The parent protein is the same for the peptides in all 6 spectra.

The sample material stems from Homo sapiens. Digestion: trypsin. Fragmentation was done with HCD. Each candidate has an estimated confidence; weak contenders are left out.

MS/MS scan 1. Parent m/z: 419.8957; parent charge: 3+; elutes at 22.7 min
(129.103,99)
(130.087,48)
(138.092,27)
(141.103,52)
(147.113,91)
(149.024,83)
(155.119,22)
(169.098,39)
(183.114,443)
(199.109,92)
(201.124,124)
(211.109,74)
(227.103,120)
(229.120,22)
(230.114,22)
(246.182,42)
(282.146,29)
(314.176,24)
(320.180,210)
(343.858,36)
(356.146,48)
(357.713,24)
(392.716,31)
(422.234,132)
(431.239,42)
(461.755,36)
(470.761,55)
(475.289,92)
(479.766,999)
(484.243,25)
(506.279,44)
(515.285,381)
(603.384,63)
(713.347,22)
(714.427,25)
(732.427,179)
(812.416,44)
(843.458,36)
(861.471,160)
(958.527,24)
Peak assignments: 479.766 is y8(2+); 515.285 is y9(2+); 320.180 is y8(3+); 732.427 is y6; 861.471 is y7; 422.234 is y7-H2O(2+); 201.124 is a2; 227.103 is internal PE; 129.103 is y1-H2O; 475.289 is y4; 199.109 is internal PE-CO; 147.113 is y1; 211.109 is b2-H2O; 603.384 is y5; 470.761 is y8-H2O(2+); 141.103 is internal AP-CO; 130.087 is y1-NH3; 356.146 is internal PEE; 506.279 is y9-H2O(2+); 246.182 is y2; 431.239 is y7(2+); 169.098 is internal AP; 343.858 is y9(3+); 843.458 is y7-H2O; 282.146 is b3-H2O; 484.243 is internal PEEK; 357.713 is y6-H2O(2+); 958.527 is y8; 229.120 is b2; 713.347 is internal PEEKTQ; 230.114 is internal TQ
Match: EVAPEEKTQVK, 99%

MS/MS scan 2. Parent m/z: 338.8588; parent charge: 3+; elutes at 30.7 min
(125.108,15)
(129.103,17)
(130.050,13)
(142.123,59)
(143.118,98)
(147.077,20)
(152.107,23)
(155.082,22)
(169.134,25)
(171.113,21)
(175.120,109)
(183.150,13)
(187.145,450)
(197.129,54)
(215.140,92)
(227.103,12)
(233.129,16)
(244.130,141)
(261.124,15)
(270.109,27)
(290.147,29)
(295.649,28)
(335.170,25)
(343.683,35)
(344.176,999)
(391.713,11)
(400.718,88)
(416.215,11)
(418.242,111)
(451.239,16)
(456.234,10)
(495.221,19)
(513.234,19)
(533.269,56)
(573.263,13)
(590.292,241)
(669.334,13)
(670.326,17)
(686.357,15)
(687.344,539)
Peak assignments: 344.176 is y6(2+); 687.344 is y6; 187.145 is a2; 590.292 is y5; 244.130 is internal DK; 418.242 is y3; 175.120 is y1; 215.140 is b2; 400.718 is y7(2+); 533.269 is y4; 197.129 is b2-H2O; 290.147 is y2; 295.649 is y5(2+); 270.109 is internal PGD; 335.170 is y6-H2O(2+); 155.082 is internal PG; 513.234 is internal PGDKN[+0.9840]; 451.239 is y8(2+); 573.263 is y5-NH3; 669.334 is y6-H2O; 391.713 is y7-H2O(2+)
Match: LTLPGDKN[+0.9840]R, 99%

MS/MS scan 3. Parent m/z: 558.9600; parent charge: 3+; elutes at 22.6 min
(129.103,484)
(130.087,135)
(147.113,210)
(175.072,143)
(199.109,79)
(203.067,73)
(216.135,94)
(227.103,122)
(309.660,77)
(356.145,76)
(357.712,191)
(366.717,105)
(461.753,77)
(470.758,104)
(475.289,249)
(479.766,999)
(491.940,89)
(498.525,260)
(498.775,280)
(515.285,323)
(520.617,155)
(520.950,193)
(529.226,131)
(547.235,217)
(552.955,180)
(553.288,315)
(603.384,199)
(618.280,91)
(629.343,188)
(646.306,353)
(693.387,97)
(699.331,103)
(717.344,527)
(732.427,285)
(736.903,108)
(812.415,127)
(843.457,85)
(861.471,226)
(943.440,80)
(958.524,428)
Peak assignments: 479.766 is y8(2+); 717.344 is b7; 129.103 is y1-H2O; 958.524 is y8; 646.306 is b6; 515.285 is y9(2+); 553.288 is parent-NH3(3+); 732.427 is y6; 475.289 is y4; 861.471 is y7; 547.235 is b5; 147.113 is y1; 603.384 is y5; 520.950 is y14(3+)+i; 357.712 is y6-H2O(2+); 629.343 is y11(2+); 552.955 is parent-H2O(3+); 520.617 is y14(3+); 175.072 is a2; 130.087 is y1-NH3; 529.226 is b5-H2O; 227.103 is internal PE; 736.903 is y13(2+); 366.717 is y6(2+); 470.758 is y8-H2O(2+); 699.331 is b7-H2O; 693.387 is y12(2+); 216.135 is internal SK; 843.457 is y7-H2O; 943.440 is b9; 199.109 is internal PE-CO; 356.145 is internal PEE; 203.067 is b2
Match: DSSKEVAPEEKTQVK, 99%

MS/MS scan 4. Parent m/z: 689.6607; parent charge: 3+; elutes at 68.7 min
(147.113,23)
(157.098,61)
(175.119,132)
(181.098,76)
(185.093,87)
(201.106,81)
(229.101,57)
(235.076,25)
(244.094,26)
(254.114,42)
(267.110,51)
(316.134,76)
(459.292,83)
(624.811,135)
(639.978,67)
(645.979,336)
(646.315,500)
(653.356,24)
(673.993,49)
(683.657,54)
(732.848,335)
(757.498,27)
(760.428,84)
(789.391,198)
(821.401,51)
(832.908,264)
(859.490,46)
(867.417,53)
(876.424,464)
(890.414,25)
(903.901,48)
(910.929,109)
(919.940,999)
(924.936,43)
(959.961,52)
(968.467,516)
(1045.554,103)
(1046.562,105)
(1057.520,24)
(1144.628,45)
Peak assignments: 919.940 is y16(2+); 968.467 is y17(2+); 646.315 is y17(3+)+i; 876.424 is y15(2+); 645.979 is y17(3+); 732.848 is y12(2+); 832.908 is y14(2+); 789.391 is y13(2+); 624.811 is y10(2+); 175.119 is y1; 910.929 is y16-H2O(2+); 185.093 is internal PS; 201.106 is a2; 316.134 is b3; 157.098 is internal PS-CO; 229.101 is b2; 683.657 is parent-H2O(3+); 867.417 is y15-H2O(2+); 959.961 is y17-NH3(2+); 821.401 is y6; 1057.520 is y8-NH3
Match: MPSSSLSESSPRPSFWER, 99%

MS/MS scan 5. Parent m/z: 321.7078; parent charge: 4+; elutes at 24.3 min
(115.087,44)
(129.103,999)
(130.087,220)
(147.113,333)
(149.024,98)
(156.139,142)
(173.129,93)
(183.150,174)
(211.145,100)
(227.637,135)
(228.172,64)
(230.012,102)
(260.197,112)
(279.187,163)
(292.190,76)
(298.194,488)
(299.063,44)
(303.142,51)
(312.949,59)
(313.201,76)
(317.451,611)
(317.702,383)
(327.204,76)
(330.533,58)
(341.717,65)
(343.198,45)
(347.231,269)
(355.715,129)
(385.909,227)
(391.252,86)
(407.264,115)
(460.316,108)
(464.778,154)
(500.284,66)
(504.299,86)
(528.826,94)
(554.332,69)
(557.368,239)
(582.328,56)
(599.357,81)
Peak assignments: 129.103 is y1-H2O; 317.451 is parent-NH3(4+); 317.702 is parent-NH3(4+)+i; 147.113 is y1; 347.231 is y3; 557.368 is y5; 385.909 is y11(3+); 130.087 is y1-NH3; 279.187 is y5(2+); 464.778 is y9(2+); 227.637 is b4-NH3(2+); 355.715 is b7-NH3(2+); 407.264 is y8(2+); 260.197 is y2; 460.316 is y4; 211.145 is b2-NH3; 528.826 is y10(2+); 504.299 is b10-NH3(2+); 599.357 is b6; 313.201 is b9(3+); 228.172 is b2; 582.328 is b6-NH3; 343.198 is internal VKD
Match: KVKDGAKPLSLK, 99%

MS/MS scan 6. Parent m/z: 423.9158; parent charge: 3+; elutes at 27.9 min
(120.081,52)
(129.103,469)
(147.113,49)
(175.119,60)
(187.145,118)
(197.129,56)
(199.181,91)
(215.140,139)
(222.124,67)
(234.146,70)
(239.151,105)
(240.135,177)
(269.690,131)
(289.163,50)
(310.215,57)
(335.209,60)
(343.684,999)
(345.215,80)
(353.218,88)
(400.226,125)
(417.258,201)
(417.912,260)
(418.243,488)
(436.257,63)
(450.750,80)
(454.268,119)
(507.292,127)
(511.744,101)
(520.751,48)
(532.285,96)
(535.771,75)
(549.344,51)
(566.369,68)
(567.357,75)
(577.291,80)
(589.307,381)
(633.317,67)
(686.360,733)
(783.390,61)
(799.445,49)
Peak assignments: 343.684 is y6(2+); 686.360 is y6; 418.243 is parent-NH3(3+); 589.307 is y5; 417.912 is parent-H2O(3+); 417.258 is y3; 240.135 is b2-NH3; 215.140 is internal LT; 507.292 is y9(2+); 400.226 is y7(2+); 454.268 is b4-NH3; 187.145 is internal LT-CO; 239.151 is b2-H2O; 532.285 is y4; 353.218 is b3-NH3; 450.750 is y8(2+); 567.357 is b5-NH3; 566.369 is b5-H2O; 175.119 is y1; 197.129 is internal LT-H2O; 289.163 is y2; 799.445 is y7
Match: QKLTLPGDKNR, 99%

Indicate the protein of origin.
Zinc finger C3H1 domain-containing protein (ZFC3H1, O60293).